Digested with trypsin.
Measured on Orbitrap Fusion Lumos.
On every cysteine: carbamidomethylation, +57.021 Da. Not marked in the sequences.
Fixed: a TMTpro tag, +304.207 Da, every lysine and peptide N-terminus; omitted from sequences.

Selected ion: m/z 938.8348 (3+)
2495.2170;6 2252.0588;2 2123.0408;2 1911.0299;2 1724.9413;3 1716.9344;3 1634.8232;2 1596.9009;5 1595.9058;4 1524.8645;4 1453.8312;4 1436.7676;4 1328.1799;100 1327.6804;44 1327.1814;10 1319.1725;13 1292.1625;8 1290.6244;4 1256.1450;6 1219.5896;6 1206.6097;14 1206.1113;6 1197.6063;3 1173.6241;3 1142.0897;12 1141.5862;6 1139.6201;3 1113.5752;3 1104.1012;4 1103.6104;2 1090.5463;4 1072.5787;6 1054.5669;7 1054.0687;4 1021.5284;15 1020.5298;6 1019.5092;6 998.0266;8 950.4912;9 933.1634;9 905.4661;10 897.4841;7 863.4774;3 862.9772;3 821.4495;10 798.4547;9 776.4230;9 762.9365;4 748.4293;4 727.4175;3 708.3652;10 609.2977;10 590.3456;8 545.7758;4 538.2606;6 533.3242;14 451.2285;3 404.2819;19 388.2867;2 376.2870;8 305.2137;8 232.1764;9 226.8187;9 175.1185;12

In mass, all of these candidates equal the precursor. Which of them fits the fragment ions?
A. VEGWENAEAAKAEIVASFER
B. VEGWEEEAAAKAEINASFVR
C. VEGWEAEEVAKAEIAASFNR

Best fit: A

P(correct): 99%
Fragment annotation: 175.12 y1, 451.23 y3, 538.26 y4, 609.30 y5, 708.37 y6, 821.45 y7, 950.49 y8, 1021.53 y9, 1453.83 y10, 727.42 y10^2+, 1524.86 y11, 762.94 y11^2+, 1595.91 y12, 798.45 y12^2+, 1724.94 y13, 862.98 y13^2+, 1141.59 y18^2+, 1206.11 y19^2+, 404.28 b1, 533.32 b2, 590.35 b3, 776.42 b4, 905.47 b5, 1019.51 b6, 1090.55 b7, 1219.59 b8, 1290.62 b9, 897.48 b11^2+, 1054.07 b14^2+, 1103.61 b15^2+, 1197.61 y19-NH3^2+, 1173.62 b17-H2O^2+, 376.29 a1, 748.43 a4, 933.16 precursor-NH3^3+, 305.21 cleaved tag, 863.48 y13^2+ isotope, 1054.57 b14^2+ isotope, 1142.09 y18^2+ isotope, 1206.61 y19^2+ isotope, 1596.90 y12 isotope